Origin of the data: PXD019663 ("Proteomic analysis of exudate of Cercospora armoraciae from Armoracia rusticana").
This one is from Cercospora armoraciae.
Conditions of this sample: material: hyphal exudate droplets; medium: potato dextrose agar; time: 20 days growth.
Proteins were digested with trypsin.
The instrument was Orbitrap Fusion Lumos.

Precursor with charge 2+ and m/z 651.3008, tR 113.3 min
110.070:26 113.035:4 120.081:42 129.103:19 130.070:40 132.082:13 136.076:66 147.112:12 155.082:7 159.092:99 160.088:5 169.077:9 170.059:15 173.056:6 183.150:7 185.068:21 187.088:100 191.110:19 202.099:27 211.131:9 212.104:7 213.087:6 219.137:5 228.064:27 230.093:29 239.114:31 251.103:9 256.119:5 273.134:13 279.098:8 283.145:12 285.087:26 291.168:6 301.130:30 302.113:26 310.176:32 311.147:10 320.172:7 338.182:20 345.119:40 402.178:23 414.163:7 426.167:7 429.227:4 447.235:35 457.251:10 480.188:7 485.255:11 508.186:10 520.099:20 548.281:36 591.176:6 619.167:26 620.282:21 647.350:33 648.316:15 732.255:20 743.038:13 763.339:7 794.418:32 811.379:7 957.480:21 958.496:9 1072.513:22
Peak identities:
- 147.112: y1 +K
- 310.176: y2 +Y
- 447.235: y3 +H
- 548.281: y4 +T
- 647.350: y5 +V
- 794.418: y6 +F
- 957.480: y7 +Y
- 1072.513: y8 +D
- 230.093: b1 +[Carbamyl]-W
- 345.119: b2 +D
- 508.186: b3 +Y
- 129.103: y1-H2O
- 429.227: y3-H2O
- 202.099: a1
- 480.188: a3
- 239.114: internal TH
- 251.103: internal DY-CO
- 273.134: internal HY-CO
- 279.098: internal DY
- 301.130: internal HY
- 320.172: internal VTH-H2O
- 338.182: internal VTH
- 402.178: internal THY
- 426.167: internal DYF
- 110.070: immonium H
- 120.081: immonium F
- 136.076: immonium Y
- 159.092: immonium W
Interpretation: [Carbamyl]-WDYFVTHYK
Confidence in the match: fairly high
Chemical formula: C64H80N14O16 | Calculated mass: 1300.5877 Da | Intensity explained: 57% | Cleavages seen: 8 of 8 | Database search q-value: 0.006 | Protein match: Glucose-methanol-choline oxidoreductase N-terminal domain-containing protein (CKM354_000002600, A0A9P3FBG3) | Measured neutral mass: 1300.587 Da